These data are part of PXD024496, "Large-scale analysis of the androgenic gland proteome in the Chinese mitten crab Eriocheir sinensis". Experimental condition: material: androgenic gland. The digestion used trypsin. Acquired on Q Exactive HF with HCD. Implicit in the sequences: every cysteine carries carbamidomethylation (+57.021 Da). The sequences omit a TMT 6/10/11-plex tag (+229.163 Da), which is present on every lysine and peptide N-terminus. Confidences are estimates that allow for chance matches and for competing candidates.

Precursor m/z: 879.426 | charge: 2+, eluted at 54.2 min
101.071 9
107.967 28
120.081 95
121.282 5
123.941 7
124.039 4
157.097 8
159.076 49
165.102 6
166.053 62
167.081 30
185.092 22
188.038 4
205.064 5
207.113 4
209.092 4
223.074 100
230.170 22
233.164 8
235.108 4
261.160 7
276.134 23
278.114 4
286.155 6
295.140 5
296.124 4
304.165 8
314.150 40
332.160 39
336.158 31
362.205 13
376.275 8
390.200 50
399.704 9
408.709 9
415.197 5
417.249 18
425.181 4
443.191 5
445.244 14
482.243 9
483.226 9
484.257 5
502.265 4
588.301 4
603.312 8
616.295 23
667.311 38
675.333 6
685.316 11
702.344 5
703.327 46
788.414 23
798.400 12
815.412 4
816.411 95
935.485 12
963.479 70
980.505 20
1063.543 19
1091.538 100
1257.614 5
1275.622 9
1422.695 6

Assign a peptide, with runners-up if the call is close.
CPESLFQPSFLGM[Oxidation] (0.99)

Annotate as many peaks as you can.
1091.538 [b7], 223.074 [y2], 120.081 [imm(F)], 816.411 [b5], 963.479 [b6], 166.053 [y1], 390.200 [b1], 159.076 [y2-CH4SO], 703.327 [b4], 314.150 [internal-PSF-H2O], 332.160 [internal-PSF], 667.311 [y6], 336.158 [y3], 167.081 [internal-PS-H2O], 788.414 [a5], 276.134 [internal-FQ], 616.295 [b3], 230.170 [intact tag], 185.092 [internal-PS], 1063.543 [a7], 445.244 [internal-PSFL], 362.205 [a1], 935.485 [a6], 798.400 [b5-H2O], 685.316 [b4-H2O], 483.226 [y4], 101.071 [imm(Q)], 1275.622 [b9], 157.097 [internal-PS-CO], 603.312 [y6-CH4SO], 233.164 [internal-LF-CO], 261.160 [internal-LF], 1422.695 [b10], 675.333 [a4], 1257.614 [b9-H2O], 702.344 [internal-PESLFQ], 205.064 [y2-H2O], 207.113 [internal-SF-CO], 235.108 [internal-SF], 502.265 [internal-PSFLG], 588.301 [a3]

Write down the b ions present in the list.
b1, b3, b4, b5, b6, b7, b9 and b10.

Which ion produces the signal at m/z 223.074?
Assignment for m/z 223.074: y2, i.e. the last 2 residues (GM), charge 1+.